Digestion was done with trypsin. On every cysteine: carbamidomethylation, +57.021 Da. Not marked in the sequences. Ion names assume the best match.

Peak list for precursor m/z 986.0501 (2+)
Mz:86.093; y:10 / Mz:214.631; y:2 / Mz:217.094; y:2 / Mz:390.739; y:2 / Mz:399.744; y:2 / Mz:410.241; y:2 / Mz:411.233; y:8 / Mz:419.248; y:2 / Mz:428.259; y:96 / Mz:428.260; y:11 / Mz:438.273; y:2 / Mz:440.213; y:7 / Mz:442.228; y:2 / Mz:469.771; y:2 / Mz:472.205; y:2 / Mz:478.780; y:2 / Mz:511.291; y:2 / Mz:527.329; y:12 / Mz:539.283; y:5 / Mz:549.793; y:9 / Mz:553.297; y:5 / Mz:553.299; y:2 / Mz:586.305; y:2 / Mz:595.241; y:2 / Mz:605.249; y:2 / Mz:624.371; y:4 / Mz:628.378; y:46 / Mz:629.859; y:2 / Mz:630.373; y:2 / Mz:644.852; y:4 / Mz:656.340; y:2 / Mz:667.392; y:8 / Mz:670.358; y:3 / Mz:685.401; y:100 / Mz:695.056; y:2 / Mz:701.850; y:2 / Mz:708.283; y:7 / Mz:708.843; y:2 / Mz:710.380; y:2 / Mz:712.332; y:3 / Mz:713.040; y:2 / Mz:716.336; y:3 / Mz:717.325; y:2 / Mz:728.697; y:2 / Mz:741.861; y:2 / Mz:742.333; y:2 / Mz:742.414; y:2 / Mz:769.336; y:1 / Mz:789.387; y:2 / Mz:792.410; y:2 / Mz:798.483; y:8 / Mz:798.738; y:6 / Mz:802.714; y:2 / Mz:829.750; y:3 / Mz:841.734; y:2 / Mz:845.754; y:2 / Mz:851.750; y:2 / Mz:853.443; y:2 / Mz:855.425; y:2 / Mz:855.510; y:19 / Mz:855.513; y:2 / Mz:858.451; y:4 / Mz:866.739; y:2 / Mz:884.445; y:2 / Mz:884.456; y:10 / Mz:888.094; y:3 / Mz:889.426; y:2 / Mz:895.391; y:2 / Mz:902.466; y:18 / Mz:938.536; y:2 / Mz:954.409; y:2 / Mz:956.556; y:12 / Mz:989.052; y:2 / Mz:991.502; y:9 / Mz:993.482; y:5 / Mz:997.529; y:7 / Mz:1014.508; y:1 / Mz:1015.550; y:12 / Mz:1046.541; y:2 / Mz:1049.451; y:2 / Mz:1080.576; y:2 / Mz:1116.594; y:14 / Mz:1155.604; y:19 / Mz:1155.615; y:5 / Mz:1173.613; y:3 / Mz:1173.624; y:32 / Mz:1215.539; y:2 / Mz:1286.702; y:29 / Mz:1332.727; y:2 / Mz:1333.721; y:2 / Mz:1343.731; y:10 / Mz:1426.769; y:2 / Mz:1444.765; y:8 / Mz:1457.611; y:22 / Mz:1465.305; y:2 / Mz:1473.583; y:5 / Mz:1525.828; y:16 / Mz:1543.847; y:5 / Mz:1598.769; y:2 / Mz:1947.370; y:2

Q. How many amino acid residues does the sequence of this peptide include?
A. Number of residues: 19.

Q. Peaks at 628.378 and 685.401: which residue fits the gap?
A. Gap of 57.023 observed, consistent with residue mass 57.021 for glycine (G).

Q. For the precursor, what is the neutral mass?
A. With 1.00728 as the proton mass, (m/z − 1.00728) × 2 = 1970.086 Da.

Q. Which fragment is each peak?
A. y7 (685.401), y9²⁺ (428.259), y6 (628.378), b12 (1286.702), b11-H2O (1155.604), y9 (855.510), b8 (902.466), b15-H2O (1525.828), b10 (1116.594), b9 (1015.550), y10 (956.556), y5 (527.329), y4 (428.260), b13 (1343.731), b8-H2O (884.456), b14 (1444.765), y8 (798.483), y7-H2O (667.392), y4-NH3 (411.233), int PVQD (440.213), b9-H2O (997.529), b15 (1543.847), int PVQDV (539.283), b11 (1173.613), y10²⁺ (478.780), b5 (553.299), b14-H2O (1426.769), y9-H2O²⁺ (419.248), int VQDV (442.228), y10-H2O (938.536), y10-H2O²⁺ (469.771), b4 (438.273)

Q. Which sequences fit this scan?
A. LPVQDVYSITGIGTVPVGR
How sure: 0.95
Other possibilities: n/a

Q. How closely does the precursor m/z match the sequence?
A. Calc. m/z 986.0491, error +1.0 ppm.

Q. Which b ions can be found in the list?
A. b4, b5, b8, b9, b10, b11, b12, b13, b14 and b15.

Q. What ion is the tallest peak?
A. m/z 685.401 = y7; the last 7 residues (GTVPVGR), charge 1+.

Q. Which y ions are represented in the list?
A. y4, y5, y6, y7, y8, y9 and y10.